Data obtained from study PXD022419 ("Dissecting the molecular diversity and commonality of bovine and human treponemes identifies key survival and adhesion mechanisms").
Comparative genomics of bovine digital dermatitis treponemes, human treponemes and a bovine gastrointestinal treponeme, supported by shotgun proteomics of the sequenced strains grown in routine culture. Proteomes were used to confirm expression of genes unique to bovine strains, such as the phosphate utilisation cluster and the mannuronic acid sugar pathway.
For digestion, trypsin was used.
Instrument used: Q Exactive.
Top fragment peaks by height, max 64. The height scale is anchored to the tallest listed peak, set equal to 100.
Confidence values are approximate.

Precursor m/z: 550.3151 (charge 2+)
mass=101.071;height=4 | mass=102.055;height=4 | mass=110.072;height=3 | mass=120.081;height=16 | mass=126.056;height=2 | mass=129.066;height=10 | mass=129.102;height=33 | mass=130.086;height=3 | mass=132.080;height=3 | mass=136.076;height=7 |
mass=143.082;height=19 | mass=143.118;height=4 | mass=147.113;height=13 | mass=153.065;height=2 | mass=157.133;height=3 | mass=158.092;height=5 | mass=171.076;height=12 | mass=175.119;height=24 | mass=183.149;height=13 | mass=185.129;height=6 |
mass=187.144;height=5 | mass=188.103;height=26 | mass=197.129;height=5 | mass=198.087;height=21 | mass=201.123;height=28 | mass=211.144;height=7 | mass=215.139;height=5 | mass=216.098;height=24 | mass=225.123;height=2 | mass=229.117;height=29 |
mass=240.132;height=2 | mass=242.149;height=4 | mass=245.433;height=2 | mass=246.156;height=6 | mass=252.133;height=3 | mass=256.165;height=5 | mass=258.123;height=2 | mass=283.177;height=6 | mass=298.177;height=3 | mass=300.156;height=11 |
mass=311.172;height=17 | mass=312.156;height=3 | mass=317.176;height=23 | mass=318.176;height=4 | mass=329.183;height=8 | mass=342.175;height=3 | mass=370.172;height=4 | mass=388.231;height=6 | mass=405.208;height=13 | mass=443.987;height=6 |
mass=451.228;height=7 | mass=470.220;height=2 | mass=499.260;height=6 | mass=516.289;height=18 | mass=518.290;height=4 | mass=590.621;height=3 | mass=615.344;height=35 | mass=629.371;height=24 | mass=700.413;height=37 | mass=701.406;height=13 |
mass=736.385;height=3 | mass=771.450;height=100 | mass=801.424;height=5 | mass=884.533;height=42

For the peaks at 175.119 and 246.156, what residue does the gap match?
A gap of 71.037 fits alanine (A), residue mass 71.037.

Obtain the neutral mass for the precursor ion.
Computed: 1098.616 Da. Method: (m/z − 1.00728) × 2.

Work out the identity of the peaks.
175.119 (y1 +R), 246.156 (y2 +A), 388.231 (y4 +AA), 516.289 (y5 +Q), 629.371 (y6 +L), 700.413 (y7 +A), 771.450 (y8 +A), 884.533 (y9 +L), 216.098 (b2 +NT), 329.183 (b3 +L), 158.092 (y1-NH3), 499.260 (y5-NH3), 198.087 (b2-H2O), 311.172 (b3-H2O), 312.156 (b3-NH3), 188.103 (a2), 143.082 (internal-AA), 157.133 (internal-LA-CO), 185.129 (internal-LA), 187.144 (internal-TL-CO), 197.129 (internal-TL-H2O), 215.139 (internal-TL), 242.149 (internal-LQ), 256.165 (internal-LAA), 342.175 (internal-QAAA), 101.071 (Q immonium)

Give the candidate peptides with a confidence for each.
1. NTLAALQAAAR: very strong
Probably co-isolated: VEAWPISGNK, charge 2, m/z 550.79; its peaks: 147.113 (y1), 229.117 (b2), 300.156 (b3), 318.176 (y3), 405.208 (y4), 615.344 (y6), 801.424 (y7)